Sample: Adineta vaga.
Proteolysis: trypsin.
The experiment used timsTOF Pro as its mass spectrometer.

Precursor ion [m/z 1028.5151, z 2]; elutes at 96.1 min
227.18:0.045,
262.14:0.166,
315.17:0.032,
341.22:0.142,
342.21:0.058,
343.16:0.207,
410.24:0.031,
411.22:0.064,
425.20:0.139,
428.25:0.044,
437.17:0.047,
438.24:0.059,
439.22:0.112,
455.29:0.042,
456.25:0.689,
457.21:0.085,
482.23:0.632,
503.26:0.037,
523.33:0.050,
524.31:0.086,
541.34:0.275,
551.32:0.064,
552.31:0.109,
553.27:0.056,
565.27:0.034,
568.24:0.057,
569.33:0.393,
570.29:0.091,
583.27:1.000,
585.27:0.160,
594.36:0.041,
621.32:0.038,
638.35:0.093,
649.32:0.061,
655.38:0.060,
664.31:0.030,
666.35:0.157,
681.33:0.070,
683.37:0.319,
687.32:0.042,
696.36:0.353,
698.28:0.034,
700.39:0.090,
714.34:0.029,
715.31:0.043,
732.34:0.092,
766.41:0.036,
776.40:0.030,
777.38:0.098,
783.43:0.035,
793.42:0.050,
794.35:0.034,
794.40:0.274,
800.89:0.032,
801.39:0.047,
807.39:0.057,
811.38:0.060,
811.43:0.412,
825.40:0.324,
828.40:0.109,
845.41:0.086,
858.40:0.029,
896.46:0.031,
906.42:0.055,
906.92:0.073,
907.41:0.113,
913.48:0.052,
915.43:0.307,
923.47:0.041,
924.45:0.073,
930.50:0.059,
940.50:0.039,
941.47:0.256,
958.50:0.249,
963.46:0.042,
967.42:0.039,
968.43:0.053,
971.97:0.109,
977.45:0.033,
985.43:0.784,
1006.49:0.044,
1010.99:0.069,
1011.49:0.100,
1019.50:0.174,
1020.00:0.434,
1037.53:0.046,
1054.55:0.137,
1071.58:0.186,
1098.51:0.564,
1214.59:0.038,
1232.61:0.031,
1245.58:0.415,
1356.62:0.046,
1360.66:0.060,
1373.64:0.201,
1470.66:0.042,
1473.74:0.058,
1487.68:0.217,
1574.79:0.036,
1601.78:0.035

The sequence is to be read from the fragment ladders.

A neutral mass of 2055.016 Da follows from the precursor at m/z 1028.5151 with charge 2+.

y ladder, starting at 19.018 for water plus a proton, read from the C-terminus:
y2 262.14: +243.12 = a gap, perhaps D + K, or R + S
y3 425.20: +163.06 = Y
y4 482.23: +57.03 = G
y5 583.27: +101.04 = T
y6 696.36: +113.09 = L/I
y7 825.40: +129.04 = E
y8 985.43: +160.03 = C(+57.02)
y9 1098.51: +113.08 = L/I
y10 1245.58: +147.07 = F
y11 1373.64: +128.06 = Q
y12 1487.68: +114.04 = N
The whole peptide (MH+) lies 568.34 above the last y ion, matching a gap, left open

We read the b series from the N-terminus, starting from a proton (1.007):
b2 227.18: +226.17 = possibly L/I + L/I
b3 341.22: +114.04 = N
b4 456.25: +115.03 = D
b5 569.33: +113.08 = L/I
b6 683.37: +114.04 = N
b7 811.43: +128.06 = Q
b8 958.50: +147.07 = F
b9 1071.58: +113.08 = L/I
b11 1360.66: +289.08 = a gap, perhaps C(+57.02) + E
b12 1473.74: +113.08 = L/I
b13 1574.79: +101.05 = T

These steps get as far as [226.17 Da]NDLNQFLC(cam)ELTGY[243.12 Da], leaving the gaps open. L stands for leucine or isoleucine, which have the same mass.

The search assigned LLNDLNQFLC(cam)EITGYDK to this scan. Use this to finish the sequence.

LL accounts for the 226.17 gap (calc. 226.168).
DK accounts for the 243.12 gap (calc. 243.122).
The whole peptide comes to 2054.998 Da, against 2055.016 measured.

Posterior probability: 0.99
Matched peaks: 227.18 [b2] | 262.14 [y2] | 341.22 [b3] | 343.16 [internal LND] | 425.20 [y3] | 428.25 [a4] | 437.17 [internal TGYD] | 438.24 [b4-H2O] | 439.22 [b4-NH3] | 456.25 [b4] | 457.21 [internal NDLN] | 482.23 [y4] | 503.26 [internal LNQF] | 541.34 [a5] | 551.32 [b5-H2O] | 552.31 [b5-NH3] | 565.27 [y5-H2O] | 569.33 [b5] | 583.27 [y5] | 655.38 [a6] | 666.35 [b6-NH3] | 683.37 [b6] | 687.32 [y11++] | 696.36 [y6] | 783.43 [a7] | 793.42 [b7-H2O] | 794.40 [b7-NH3] | 800.89 [y13++] | 801.39 [y13++ iso1] | 807.39 [y7-H2O] | 811.43 [b7] | 825.40 [y7] | 858.40 [y14++] | 906.42 [y15-H2O++] | 906.92 [y15-NH3++] | 907.41 [y15-NH3++ iso1] | 915.43 [y15++] | 930.50 [a8] | 940.50 [b8-H2O] | 941.47 [b8-NH3] | 958.50 [b8] | 963.46 [y16-NH3++] | 967.42 [y8-H2O] | 971.97 [y16++] | 985.43 [y8] | 1019.50 [p-H2O++] | 1020.00 [p-NH3++] | 1054.55 [b9-NH3] | 1071.58 [b9] | 1098.51 [y9] | 1214.59 [b10-NH3] | 1245.58 [y10] | 1356.62 [y11-NH3] | 1360.66 [b11] | 1373.64 [y11] | 1470.66 [y12-NH3] | 1473.74 [b12] | 1487.68 [y12] | 1574.79 [b13]